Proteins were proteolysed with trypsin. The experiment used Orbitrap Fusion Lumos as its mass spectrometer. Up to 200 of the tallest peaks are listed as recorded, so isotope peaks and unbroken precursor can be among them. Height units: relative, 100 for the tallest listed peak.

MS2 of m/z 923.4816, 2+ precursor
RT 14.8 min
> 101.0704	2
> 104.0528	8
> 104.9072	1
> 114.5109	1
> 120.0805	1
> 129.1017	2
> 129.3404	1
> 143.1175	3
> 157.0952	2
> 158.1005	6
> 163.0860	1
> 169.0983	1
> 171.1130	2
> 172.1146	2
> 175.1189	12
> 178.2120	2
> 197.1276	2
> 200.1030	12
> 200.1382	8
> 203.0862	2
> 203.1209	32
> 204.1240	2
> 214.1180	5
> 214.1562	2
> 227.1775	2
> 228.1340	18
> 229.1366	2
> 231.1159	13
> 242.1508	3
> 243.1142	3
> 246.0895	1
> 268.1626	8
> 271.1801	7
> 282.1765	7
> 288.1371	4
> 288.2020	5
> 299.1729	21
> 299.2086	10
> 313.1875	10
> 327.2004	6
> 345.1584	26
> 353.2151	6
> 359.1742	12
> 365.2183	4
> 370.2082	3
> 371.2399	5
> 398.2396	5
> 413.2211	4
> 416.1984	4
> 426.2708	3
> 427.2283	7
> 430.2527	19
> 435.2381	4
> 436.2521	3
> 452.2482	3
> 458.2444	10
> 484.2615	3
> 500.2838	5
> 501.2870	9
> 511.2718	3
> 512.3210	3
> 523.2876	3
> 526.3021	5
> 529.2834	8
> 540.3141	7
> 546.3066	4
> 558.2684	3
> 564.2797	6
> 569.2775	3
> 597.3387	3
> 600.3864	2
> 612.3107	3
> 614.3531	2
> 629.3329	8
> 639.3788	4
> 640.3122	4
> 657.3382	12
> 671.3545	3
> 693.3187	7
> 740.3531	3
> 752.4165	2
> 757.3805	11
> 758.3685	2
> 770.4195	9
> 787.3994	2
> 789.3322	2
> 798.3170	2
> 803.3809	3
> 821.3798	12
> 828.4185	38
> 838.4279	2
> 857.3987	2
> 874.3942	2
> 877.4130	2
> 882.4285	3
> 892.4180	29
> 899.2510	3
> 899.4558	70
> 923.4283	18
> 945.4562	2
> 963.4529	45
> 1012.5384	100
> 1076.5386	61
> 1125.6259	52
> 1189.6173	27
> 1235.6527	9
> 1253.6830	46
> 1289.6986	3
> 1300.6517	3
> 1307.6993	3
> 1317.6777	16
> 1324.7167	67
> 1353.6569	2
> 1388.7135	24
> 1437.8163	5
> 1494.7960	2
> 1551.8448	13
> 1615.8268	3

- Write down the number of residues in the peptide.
  Residues: 17.

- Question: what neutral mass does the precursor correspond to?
  The m/z less the proton mass (1.00728), all multiplied by 2, is 1844.949 Da.

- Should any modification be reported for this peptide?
  Yes, record oxidation on M15.

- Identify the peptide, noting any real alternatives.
  1. MVGGIAQIIAAQEEM[Oxidation]LR (0.99)

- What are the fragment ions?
  101.0704: imm. Q
104.0528: imm. M
175.1189: y1+
203.1209: a2+
204.1240: a2+ 13C
214.1180: internal VGG
228.1340: internal GGI
229.1366: internal GGI 13C
231.1159: b2+
242.1508: internal GIA
288.1371: b3+
288.2020: y2+
299.1729: internal GGIA
313.1875: internal IAQ
327.2004: internal VGGI
345.1584: b4+
370.2082: internal GIAQ
371.2399: y3-CH4SO+
426.2708: internal IAQI
435.2381: y3+
458.2444: b5+
500.2838: y4-CH4SO+
501.2870: a6+
511.2718: b6-H2O+
529.2834: b6+
564.2797: y4+
640.3122: b7-NH3+
657.3382: b7+
693.3187: y5+
752.4165: b8-H2O+
757.3805: y6-CH4SO+
770.4195: b8+
821.3798: y6+
828.4185: y7-CH4SO+
892.4180: y7+
899.4558: y8-CH4SO+
963.4529: y8+
1012.5384: y9-CH4SO+
1076.5386: y9+
1125.6259: y10-CH4SO+
1189.6173: y10+
1253.6830: y11-CH4SO+
1300.6517: y11-NH3+
1317.6777: y11+
1324.7167: y12-CH4SO+
1388.7135: y12+
1551.8448: y15-CH4SO+

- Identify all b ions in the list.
  b2, b3, b4, b5, b6, b7 and b8.

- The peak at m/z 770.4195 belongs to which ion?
  The signal at m/z 770.4195 corresponds to b8+, namely the first 8 residues (MVGGIAQI), charge 1+.

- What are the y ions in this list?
  y1, y2, y3, y4, y5, y6, y7, y8, y9, y10, y11 and y12.